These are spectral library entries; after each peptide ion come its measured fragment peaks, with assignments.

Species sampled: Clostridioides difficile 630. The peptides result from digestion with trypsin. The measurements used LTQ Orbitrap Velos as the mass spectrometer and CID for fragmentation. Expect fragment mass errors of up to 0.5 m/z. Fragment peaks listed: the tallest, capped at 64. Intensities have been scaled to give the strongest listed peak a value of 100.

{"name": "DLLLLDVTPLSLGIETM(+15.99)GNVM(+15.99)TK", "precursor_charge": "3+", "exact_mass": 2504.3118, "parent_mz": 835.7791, "productMz": [342.16, 395.23, 455.31, 568.27, 665.47, 683.30, 754.30, 771.52, 773.54, 782.58, 783.56, 789.94, 791.58, 802.92, 803.61, 805.42, 808.78, 809.91, 812.15, 813.52, 814.67, 817.57, 818.44, 820.21, 821.05, 823.62, 824.29, 826.69, 854.01, 862.69, 883.15, 883.76, 884.63, 896.68, 897.57, 901.52, 912.24, 913.42, 920.01, 959.92, 960.80, 961.67, 969.80, 1011.73, 1015.50, 1017.32, 1018.21, 1026.30, 1032.18, 1041.32, 1042.43, 1047.07, 1056.32, 1057.51, 1073.88, 1082.88, 1129.82, 1130.77, 1139.08, 1139.69, 1180.50, 1186.74, 1196.71, 1212.74], "abundance": [8, 6, 10, 11, 8, 5, 6, 5, 4, 11, 4, 5, 6, 11, 8, 5, 7, 4, 52, 10, 6, 16, 11, 4, 6, 7, 8, 12, 6, 44, 6, 15, 7, 4, 4, 6, 26, 9, 4, 7, 24, 5, 68, 4, 4, 23, 4, 100, 4, 7, 7, 39, 21, 5, 11, 41, 14, 4, 8, 6, 6, 4, 6, 5], "annotation": ["b3", "y3", "b4", "b5", "y6 or b6-H2O", "b6", "", "", "", "b7", "b7 13C", "", "", "y15-H2O²⁺", "", "", "", "", "y15²⁺ or y7", "", "", "", "", "", "", "", "", "", "", "y16²⁺", "", "b8", "b8 13C", "", "", "", "y17²⁺ or b17-H2O²⁺", "", "", "", "", "", "y18²⁺", "", "", "y19-H2O²⁺", "", "y19²⁺", "", "", "y9", "b20-H2O²⁺", "b20²⁺", "", "", "y20²⁺", "b21²⁺", "", "y21²⁺", "", "", "", "", "y11"]}
Conf.: 0.99

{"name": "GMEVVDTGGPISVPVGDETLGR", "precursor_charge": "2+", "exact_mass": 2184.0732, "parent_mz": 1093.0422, "productMz": [516.35, 541.36, 575.36, 631.12, 640.38, 690.43, 732.36, 747.42, 748.30, 771.34, 789.48, 828.35, 846.56, 900.49, 925.63, 926.66, 934.69, 939.41, 943.57, 944.58, 957.55, 987.44, 1014.64, 1028.62, 1038.55, 1039.58, 1042.67, 1043.71, 1056.55, 1057.46, 1062.46, 1071.50, 1074.81, 1075.66, 1111.69, 1125.53, 1129.68, 1130.68, 1143.60, 1144.67, 1206.69, 1207.89, 1224.69, 1225.70, 1242.66, 1243.65, 1339.85, 1340.87, 1396.86, 1397.89, 1420.92, 1438.86, 1439.84, 1453.92, 1454.91, 1554.96, 1556.00, 1670.13, 1671.07, 1769.17, 1770.08, 1936.25, 1954.04, 1955.09], "abundance": [2, 1, 2, 2, 1, 1, 3, 8, 2, 2, 2, 3, 4, 1, 2, 1, 2, 2, 100, 28, 1, 1, 2, 2, 5, 1, 13, 6, 13, 4, 2, 1, 3, 3, 1, 3, 25, 9, 6, 2, 4, 3, 20, 9, 27, 10, 14, 6, 10, 5, 2, 3, 2, 12, 6, 7, 5, 7, 4, 2, 1, 1, 2, 3], "annotation": ["b5", "", "", "", "", "y6", "b7", "y7", "y7 13C", "", "b8", "b9-H2O", "", "", "", "", "", "", "y9 or b10", "", "", "", "", "", "b11-H2O", "b11-H2O 13C", "y10", "y10 13C", "b11", "b11 13C", "", "", "", "", "y11-H2O", "b12-H2O", "y11", "y11 13C", "b12", "b12 13C", "", "", "b13-H2O", "b13-H2O 13C", "b13 or y12", "", "y13", "y13 13C", "y14", "y14 13C", "", "b15", "b15 13C", "y15", "y15 13C", "y16", "y16 13C", "y17", "y17 13C", "", "", "", "b20", "b20 13C"]}
Conf.: 0.99

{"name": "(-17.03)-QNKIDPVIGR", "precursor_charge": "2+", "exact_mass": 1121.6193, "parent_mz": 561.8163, "productMz": [232.11, 251.14, 336.18, 337.19, 345.25, 354.24, 439.34, 444.37, 449.35, 450.31, 467.25, 468.36, 469.25, 497.28, 504.80, 506.51, 514.19, 515.35, 517.39, 518.45, 524.39, 529.49, 530.52, 531.39, 534.50, 535.47, 537.44, 538.52, 539.64, 540.53, 541.40, 542.38, 543.39, 544.33, 545.46, 546.58, 547.42, 548.12, 549.31, 550.11, 552.19, 553.05, 553.90, 581.57, 582.32, 583.33, 656.42, 657.38, 679.30, 703.54, 727.65, 728.48, 756.56, 767.70, 768.57, 769.51, 770.53, 776.70, 778.44, 873.38, 874.45, 891.51, 892.48, 905.44], "abundance": [4, 3, 4, 7, 8, 4, 5, 3, 18, 5, 23, 4, 5, 3, 6, 4, 3, 3, 5, 3, 3, 5, 5, 5, 4, 3, 4, 5, 10, 8, 100, 22, 26, 20, 4, 6, 63, 3, 9, 6, 20, 47, 7, 5, 53, 11, 41, 11, 3, 4, 3, 4, 4, 3, 4, 19, 6, 3, 8, 5, 3, 8, 3, 3], "annotation": ["y2", "", "b3-H2O", "b3-NH3", "y3", "b3", "a4", "y4", "b4-H2O or y8²⁺", "", "b4", "b4 13C", "", "", "", "", "", "", "", "", "y5-NH3", "", "", "", "", "", "", "", "", "", "y5", "y5 13C", "", "", "", "", "", "", "", "", "", "parent-H2O²⁺", "", "", "b5", "b5 13C", "y6", "y6 13C", "b6", "", "", "", "", "", "", "y7", "y7 13C", "", "b7", "", "", "b8", "b8 13C", ""]}
Conf.: 0.99

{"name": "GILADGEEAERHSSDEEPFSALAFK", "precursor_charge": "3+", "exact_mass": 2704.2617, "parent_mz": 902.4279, "productMz": [683.59, 689.52, 744.17, 746.32, 771.66, 775.85, 783.48, 784.63, 785.61, 801.89, 808.40, 840.18, 845.98, 846.67, 849.12, 858.67, 861.22, 862.15, 871.40, 872.04, 880.57, 881.59, 882.69, 884.69, 885.53, 887.50, 890.77, 891.69, 893.26, 926.32, 961.28, 1009.73, 1016.88, 1025.85, 1026.63, 1090.46, 1105.59, 1106.86, 1114.73, 1118.88, 1119.74, 1126.59, 1138.60, 1139.71, 1141.73, 1167.78, 1171.66, 1176.37, 1177.36, 1198.25, 1203.70, 1206.90, 1207.74, 1211.91, 1212.87, 1259.44, 1268.16, 1268.89, 1269.75, 1279.95, 1280.96, 1340.79, 1341.84, 1427.87], "abundance": [20, 11, 12, 13, 12, 10, 15, 57, 22, 10, 48, 27, 82, 33, 34, 10, 31, 14, 17, 10, 71, 29, 13, 37, 23, 15, 34, 10, 16, 10, 27, 10, 14, 30, 14, 10, 11, 13, 20, 89, 45, 11, 30, 19, 13, 11, 12, 100, 49, 11, 11, 38, 21, 96, 66, 13, 23, 34, 12, 14, 19, 10, 14, 11], "annotation": ["b13²⁺", "", "", "y20³⁺", "", "", "y7", "b15²⁺ or y21³⁺", "", "", "y22³⁺", "", "y23³⁺", "", "b16²⁺", "", "y15²⁺", "", "", "", "y8", "y8 13C", "", "", "", "", "", "", "", "", "y17²⁺", "y9", "", "y18²⁺", "", "y19²⁺", "", "", "b21²⁺", "y20²⁺", "", "", "y10", "y10 13C", "b11", "", "", "y21²⁺", "", "", "", "b23²⁺", "", "y22²⁺", "", "", "y23²⁺", "", "", "", "", "y12", "", "y13"]}
Conf.: 0.99